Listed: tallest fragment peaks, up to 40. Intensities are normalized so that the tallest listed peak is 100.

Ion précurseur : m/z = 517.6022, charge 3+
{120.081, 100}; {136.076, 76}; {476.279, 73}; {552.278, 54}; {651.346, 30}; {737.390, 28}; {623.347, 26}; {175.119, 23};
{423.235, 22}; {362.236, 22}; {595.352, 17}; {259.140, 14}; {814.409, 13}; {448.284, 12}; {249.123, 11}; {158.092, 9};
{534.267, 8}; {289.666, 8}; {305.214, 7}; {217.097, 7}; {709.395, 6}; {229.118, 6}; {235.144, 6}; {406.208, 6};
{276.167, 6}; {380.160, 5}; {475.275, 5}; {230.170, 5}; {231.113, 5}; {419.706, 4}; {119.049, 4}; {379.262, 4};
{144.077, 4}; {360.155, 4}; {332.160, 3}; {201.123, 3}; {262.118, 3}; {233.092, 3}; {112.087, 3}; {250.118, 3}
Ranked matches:
1. (+304.21)-GNFNYVEFTR	confident, 99%
Mods: a TMTpro tag on the N-terminus
Calculated mass: 1549.7850 Da
Intensity explained: 90%
Source protein: Myosin regulatory light polypeptide 9 (MYL9, P24844)
Neutral mass: 1549.785 Da
Labelled peaks:
ion	m/z
imm R-NH3	112.087
imm F	120.081
imm Y	136.076
y1-NH3	158.092
y1	175.119
internal-VE-CO	201.123
internal-VE	229.118
internal-FT-H2O	231.113
internal-FT	249.123
y2-NH3	259.140
internal-NF	262.118
y2	276.167
intact tag	305.214
b1	362.236
y3-NH3	406.208
y3	423.235
a2	448.284
b2	476.279
y4-H2O	534.267
y4	552.278
a3	595.352
b3	623.347
y5	651.346
a4	709.395
b4	737.390
y6	814.409

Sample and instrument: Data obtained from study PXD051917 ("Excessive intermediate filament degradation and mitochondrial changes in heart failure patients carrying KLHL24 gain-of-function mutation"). The sample analysed here came from Homo sapiens. Enzymatic digestion was performed using trypsin. The spectra come from Orbitrap Exploris 480, and fragmentation was by HCD.